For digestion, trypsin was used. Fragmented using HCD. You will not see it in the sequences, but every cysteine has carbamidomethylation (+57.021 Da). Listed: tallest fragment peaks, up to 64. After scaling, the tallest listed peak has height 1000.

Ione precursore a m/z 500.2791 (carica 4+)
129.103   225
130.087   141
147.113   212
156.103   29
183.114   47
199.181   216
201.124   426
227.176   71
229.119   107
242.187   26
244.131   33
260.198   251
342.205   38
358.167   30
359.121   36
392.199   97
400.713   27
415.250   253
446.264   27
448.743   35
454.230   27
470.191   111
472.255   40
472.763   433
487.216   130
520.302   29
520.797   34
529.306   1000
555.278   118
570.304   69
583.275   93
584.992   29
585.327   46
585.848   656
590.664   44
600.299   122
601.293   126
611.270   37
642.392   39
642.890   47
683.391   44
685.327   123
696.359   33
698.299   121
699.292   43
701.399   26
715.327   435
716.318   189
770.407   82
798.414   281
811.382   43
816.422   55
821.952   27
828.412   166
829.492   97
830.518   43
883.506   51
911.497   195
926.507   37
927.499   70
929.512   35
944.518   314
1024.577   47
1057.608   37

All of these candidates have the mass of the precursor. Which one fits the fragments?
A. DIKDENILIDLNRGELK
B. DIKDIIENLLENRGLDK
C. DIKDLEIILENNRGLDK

(A)

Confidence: high
Fragment matches: 147.113 [y1] | 260.198 [y2] | 446.264 [y4] | 829.492 [y7] | 415.250 [y7++] | 944.518 [y8] | 472.763 [y8++] | 1057.608 [y9] | 529.306 [y9++] | 585.848 [y10++] | 642.392 [y11++] | 590.664 [y15+++] | 229.119 [b2] | 715.327 [b6] | 358.167 [b6++] | 828.412 [b7] | 129.103 [y1-H2O] | 130.087 [y1-NH3] | 242.187 [y2-H2O] | 927.499 [y8-NH3] | 520.302 [y9-H2O++] | 520.797 [y9-NH3++] | 454.230 [b4-H2O] | 583.275 [b5-H2O] | 698.299 [b6-NH3] | 811.382 [b7-NH3] | 201.124 [a2] | 199.181 [int(IL-CO)] | 227.176 [int(IL)] | 244.131 [int(KD)] | 342.205 [int(LID)] | 359.121 [int(DEN)] | 487.216 [int(KDEN)] | 642.890 [y11++ 13C]